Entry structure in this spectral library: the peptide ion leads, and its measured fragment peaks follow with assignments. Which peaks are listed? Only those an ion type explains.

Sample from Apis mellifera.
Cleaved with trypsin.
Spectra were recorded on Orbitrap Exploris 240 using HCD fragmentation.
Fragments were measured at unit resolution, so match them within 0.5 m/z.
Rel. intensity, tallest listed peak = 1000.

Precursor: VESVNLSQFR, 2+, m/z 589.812
[120.1:664] [immonium F]
[157.2:191] [y1-H2O]
[175.2:406] [y1]
[201.2:1000] [a2]
[229.2:767] [b2]
[298.2:318] [b3-H2O]
[537.3:473] [y4]
[650.4:207] [y5]
[764.5:525] [y6]
[950.6:885] [y8]
[951.5:515] [y8+i]
Certainty: very high